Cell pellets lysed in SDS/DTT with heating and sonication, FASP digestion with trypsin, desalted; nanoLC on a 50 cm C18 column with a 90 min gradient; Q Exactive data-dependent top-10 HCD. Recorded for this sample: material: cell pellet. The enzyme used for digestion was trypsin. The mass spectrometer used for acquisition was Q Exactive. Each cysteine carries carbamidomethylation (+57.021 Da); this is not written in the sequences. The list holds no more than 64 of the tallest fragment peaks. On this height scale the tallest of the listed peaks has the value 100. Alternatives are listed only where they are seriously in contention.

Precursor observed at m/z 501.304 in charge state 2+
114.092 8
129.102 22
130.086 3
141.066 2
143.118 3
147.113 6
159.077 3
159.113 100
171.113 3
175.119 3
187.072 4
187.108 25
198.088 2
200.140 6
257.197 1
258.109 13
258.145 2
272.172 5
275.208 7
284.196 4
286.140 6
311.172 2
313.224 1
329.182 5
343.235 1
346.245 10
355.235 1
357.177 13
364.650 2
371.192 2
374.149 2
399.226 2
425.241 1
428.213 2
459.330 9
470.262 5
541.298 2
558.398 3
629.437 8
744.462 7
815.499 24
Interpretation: SVADAVIAKK
Assignment confidence: 99%
Matched intensity: 87%
Backbone bonds with an ion: 8 of 9
Protein match: Pyruvate, phosphate dikinase (ppdK, A0A0B7GVS2)
Location: 740-749
Measured neutral mass: 1000.593 Da
Order not fixed by the main ion series: S1-V2
Fragment ions: 129.102 is y(1)-H2O | 130.086 is y(1)-NH3 | 143.118 is int(VA-CO) | 147.113 is y(1) | 159.077 is int(AD-CO) | 159.113 is a(2) | 171.113 is int(VA) | 187.072 is int(AD) | 187.108 is b(2) | 200.140 is int(AK) | 257.197 is y(2)-H2O | 258.109 is int(ADA) | 258.145 is b(3) | 275.208 is y(2) | 284.196 is int(AVI) | 286.140 is int(VAD) | 313.224 is int(IAK) | 346.245 is y(3) | 355.235 is int(AVIA) | 357.177 is int(VADA) | 399.226 is int(DAVI) | 459.330 is y(4) | 558.398 is y(5) | 629.437 is y(6) | 744.462 is y(7) | 815.499 is y(8)